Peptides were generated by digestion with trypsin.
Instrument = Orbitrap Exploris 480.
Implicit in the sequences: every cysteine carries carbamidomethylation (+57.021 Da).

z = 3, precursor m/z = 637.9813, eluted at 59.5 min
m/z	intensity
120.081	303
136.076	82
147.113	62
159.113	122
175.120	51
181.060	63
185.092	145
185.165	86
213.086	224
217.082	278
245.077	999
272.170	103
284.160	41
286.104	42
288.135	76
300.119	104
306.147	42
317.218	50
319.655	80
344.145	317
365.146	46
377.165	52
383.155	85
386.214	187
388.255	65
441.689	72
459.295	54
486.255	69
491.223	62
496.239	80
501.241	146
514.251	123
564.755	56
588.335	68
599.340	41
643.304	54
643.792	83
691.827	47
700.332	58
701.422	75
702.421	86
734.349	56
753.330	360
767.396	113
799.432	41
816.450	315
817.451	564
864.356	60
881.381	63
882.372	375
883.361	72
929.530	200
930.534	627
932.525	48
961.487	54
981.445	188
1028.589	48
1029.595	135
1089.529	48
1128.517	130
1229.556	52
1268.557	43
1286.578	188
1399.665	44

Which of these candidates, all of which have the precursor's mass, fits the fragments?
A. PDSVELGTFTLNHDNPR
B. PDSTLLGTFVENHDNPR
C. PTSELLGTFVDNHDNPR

B

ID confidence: secure
Assignments:
120.08: Imm-F
175.12: y1
185.09: a2
213.09: b2
272.17: y2
300.12: b3
319.66: y5^2
383.16: b4-H2O
386.21: y3
486.26: a5
496.24: b5-H2O
501.24: y4
514.25: b5
643.30: y11^2
767.40: b8-H2O
864.36: y7-NH3
881.38: y7
1268.56: y11-NH3